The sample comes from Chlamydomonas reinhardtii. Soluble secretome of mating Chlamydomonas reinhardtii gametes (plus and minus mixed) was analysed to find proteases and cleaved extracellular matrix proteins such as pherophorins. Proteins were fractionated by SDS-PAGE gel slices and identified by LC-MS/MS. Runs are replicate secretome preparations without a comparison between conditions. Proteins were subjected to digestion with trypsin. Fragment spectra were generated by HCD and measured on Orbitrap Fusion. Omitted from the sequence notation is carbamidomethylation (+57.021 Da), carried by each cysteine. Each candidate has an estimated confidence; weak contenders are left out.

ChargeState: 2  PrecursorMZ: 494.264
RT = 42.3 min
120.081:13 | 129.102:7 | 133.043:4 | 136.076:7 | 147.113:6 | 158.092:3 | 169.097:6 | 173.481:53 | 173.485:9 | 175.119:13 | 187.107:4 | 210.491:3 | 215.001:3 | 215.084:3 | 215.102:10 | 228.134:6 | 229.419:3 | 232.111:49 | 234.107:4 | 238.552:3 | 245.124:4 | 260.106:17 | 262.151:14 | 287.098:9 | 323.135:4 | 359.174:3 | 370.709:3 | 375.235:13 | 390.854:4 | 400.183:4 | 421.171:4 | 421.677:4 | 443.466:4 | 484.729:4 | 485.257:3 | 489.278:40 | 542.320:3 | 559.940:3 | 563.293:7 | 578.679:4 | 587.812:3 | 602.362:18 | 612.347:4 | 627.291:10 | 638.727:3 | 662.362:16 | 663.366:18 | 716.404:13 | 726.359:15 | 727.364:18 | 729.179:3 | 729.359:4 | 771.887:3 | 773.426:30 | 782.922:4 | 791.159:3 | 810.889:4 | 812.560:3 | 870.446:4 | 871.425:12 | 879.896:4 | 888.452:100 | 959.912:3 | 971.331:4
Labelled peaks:
ion	m/z
y(1)-17	158.092
y(1)	175.119
a(2)	187.107
b(2)	215.102
int(NL)	228.134
y(2)-17	245.124
y(2)	262.151
int(N(deam)GN)	287.098
y(3)	375.235
int(N(deam)GNL)	400.183
prec-18^2	485.257
y(4)	489.278
y(5)	602.362
y(6)	716.404
y(7)	773.426
y(8)-18	870.446
y(8)-17	871.425
y(8)	888.452
Match: VN(deam)GNLNLSR
ID confidence: secure
Next best: n/a
PTMs: deamidation on N2 | Calculated mass: 986.5145 Da | Explained intensity: 45% | Cleavages seen: 8 of 8 | Source protein: protein-serine/threonine phosphatase (CHLRE_09g410600v5, A8J4N7) | Species: Chlamydomonas reinhardtii | Precursor neutral mass: 986.513 Da | Order not fixed by the main ion series: none